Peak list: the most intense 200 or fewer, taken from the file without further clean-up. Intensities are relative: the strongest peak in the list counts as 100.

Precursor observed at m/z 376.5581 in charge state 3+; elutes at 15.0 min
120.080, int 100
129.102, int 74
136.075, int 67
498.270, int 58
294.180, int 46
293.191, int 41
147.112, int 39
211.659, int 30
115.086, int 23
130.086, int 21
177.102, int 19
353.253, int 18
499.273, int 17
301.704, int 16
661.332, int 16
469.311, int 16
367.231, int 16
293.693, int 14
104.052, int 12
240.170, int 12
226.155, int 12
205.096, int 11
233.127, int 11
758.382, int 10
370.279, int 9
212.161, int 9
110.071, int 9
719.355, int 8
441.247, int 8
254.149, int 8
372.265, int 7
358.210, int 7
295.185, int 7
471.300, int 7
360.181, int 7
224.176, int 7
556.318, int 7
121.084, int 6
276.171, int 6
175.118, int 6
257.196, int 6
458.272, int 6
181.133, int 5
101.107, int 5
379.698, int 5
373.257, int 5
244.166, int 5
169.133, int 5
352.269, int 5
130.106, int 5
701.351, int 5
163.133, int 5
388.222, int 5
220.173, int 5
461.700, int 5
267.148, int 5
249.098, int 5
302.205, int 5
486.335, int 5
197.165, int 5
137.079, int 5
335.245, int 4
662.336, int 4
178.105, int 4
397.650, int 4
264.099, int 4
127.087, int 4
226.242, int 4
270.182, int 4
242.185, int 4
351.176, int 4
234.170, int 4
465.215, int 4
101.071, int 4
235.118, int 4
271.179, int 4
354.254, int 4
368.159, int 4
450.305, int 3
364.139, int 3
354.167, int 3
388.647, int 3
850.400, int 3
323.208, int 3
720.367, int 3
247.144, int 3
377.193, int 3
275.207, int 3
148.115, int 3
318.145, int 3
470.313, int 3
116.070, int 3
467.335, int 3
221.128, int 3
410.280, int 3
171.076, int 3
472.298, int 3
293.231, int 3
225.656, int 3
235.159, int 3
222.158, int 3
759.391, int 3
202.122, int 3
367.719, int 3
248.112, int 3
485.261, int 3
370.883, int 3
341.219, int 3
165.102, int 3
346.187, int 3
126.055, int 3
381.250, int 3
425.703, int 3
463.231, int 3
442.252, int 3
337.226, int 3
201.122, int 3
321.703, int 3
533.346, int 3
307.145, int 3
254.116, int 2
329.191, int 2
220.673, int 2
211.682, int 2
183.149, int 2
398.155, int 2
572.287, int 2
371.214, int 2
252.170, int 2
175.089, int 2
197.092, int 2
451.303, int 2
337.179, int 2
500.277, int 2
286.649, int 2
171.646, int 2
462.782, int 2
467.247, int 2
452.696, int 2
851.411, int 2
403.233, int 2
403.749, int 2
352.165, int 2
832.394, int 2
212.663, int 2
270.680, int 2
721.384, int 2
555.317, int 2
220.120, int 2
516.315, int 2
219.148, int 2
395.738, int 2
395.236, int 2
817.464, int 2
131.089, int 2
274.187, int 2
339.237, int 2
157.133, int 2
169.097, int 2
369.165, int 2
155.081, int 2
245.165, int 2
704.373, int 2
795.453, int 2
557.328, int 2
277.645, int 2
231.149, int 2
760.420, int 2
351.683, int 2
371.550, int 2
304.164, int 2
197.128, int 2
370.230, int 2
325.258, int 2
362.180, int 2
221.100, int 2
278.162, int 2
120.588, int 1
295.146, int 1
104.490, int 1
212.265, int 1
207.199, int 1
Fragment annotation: 147.112 = y1 | 294.180 = y2 | 441.247 = y3 | 221.128 = y3^2 | 498.270 = y4 | 661.332 = y5 | 758.382 = y6 | 379.698 = y6^2 | 257.196 = b2 | 129.102 = b2^2 | 370.279 = b3 | 467.335 = b4 | 234.170 = b4^2 | 130.086 = y1-NH3 | 276.171 = y2-H2O | 240.170 = b2-NH3 | 120.588 = b2-NH3^2 | 352.269 = b3-H2O | 353.253 = b3-NH3 | 450.305 = b4-NH3 | 225.656 = b4-NH3^2 | 817.464 = b7-NH3 | 101.107 = a1 | 370.883 = parent-NH3^3 | 177.102 = internal-GF-CO | 205.096 = internal-GF | 242.185 = internal-KI | 267.148 = internal-FF-CO | 295.146 = internal-FF | 318.145 = internal-PYG | 339.237 = internal-KIP | 352.165 = internal-GFF | 368.159 = internal-YGF | 465.215 = internal-PYGF | 120.080 = F immonium | 136.075 = Y immonium | 121.084 = F immonium iso1 | 131.089 = y1-NH3 iso1 | 137.079 = Y immonium iso1 | 148.115 = y1 iso1 | 178.105 = internal-GF-CO iso1 | 295.185 = y2 iso1 | 354.254 = b3-NH3 iso1 | 369.165 = internal-YGF iso1 | 371.214 = parent-NH3^3 iso1 | 371.550 = parent-NH3^3 iso2 | 442.252 = y3 iso1 | 499.273 = y4 iso1 | 500.277 = y4 iso2 | 662.336 = y5 iso1 | 759.391 = y6 iso1
Potential peptides:
- KKIPYGFFK: secure
Mods: none | Theoretical neutral mass: 1126.6539 Da | Mass error: -1.3 ppm

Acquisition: Proteins were cut into peptides with trypsin. The instrument used was Orbitrap Exploris 480.